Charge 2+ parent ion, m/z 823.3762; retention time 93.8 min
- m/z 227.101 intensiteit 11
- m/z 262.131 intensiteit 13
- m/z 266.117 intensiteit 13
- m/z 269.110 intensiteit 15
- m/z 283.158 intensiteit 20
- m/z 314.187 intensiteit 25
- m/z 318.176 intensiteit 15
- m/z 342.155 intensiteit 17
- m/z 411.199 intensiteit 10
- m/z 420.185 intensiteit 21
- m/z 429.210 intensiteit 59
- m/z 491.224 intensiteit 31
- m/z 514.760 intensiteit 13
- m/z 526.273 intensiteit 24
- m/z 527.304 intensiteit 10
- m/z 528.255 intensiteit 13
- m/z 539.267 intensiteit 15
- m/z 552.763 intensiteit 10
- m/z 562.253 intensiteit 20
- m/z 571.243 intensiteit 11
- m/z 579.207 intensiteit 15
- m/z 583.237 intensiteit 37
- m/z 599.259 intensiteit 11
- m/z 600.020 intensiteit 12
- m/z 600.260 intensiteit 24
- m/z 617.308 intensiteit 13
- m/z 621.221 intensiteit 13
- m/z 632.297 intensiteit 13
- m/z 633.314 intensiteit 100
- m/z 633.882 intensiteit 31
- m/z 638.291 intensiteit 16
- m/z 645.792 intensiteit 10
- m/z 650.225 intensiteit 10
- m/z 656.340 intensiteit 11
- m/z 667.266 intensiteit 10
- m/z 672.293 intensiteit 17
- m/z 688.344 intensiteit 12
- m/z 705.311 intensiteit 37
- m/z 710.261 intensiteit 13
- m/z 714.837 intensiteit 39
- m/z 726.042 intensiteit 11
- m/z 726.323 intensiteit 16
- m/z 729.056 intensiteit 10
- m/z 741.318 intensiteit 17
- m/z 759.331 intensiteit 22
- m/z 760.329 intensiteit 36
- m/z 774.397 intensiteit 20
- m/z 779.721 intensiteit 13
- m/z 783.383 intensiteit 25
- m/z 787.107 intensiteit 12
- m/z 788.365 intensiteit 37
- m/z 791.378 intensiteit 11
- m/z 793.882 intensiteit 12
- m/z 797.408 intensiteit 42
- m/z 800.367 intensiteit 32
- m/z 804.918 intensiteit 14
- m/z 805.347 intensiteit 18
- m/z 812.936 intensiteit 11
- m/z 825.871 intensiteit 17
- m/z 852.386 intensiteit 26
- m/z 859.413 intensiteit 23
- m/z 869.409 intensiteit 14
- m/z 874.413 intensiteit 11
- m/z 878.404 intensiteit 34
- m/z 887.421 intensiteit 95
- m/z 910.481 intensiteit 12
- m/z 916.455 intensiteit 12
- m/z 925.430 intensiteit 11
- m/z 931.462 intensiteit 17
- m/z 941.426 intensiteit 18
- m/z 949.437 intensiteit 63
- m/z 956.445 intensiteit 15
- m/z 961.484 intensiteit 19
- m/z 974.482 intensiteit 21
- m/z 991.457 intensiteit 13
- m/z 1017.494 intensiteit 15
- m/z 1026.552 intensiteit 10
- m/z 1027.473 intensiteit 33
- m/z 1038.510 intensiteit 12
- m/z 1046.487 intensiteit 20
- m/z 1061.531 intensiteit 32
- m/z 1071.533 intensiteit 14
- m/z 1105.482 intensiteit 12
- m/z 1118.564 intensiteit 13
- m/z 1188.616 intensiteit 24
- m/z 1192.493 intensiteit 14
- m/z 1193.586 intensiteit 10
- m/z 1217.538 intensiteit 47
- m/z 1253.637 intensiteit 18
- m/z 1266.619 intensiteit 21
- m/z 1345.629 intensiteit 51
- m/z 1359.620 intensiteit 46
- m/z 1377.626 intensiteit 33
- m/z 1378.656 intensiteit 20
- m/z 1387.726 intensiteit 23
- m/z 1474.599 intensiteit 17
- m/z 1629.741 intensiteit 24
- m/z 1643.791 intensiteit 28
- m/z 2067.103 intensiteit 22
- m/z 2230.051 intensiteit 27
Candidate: ATQQPFDVSAFNASY (fairly confident, 90%)
PTMs: none
Theoretical neutral mass: 1644.7420 Da
Mass error: -2.5 ppm
Matched intensity: 26%
Cleavages seen: 6 of 14
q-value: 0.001
Source protein: Cytochrome b-c1 complex subunit 2, mitochondrial (UQCRC2, P22695)
Location: 316-330
Species: Homo sapiens
Termini: one end was not made by the enzyme
Ions assigned:
y2: 269.110
b4-H2O: 411.199
internal SAFN: 420.185
b4: 429.210
y5-H2O: 583.237
y6: 672.293
y7-H2O: 741.318
y7: 759.331
b7: 788.365
b8-H2O: 869.409
b8: 887.421
b9-H2O: 956.445
b10-H2O: 1027.473
y11: 1217.538
y12: 1345.629
b13-H2O: 1359.620
b13: 1377.626

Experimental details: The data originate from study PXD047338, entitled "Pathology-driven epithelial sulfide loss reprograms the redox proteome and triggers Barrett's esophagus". This one is from Homo sapiens. Experimental condition: material: esophageal biopsy. Digested with trypsin. The measurements were made on timsTOF Pro 2.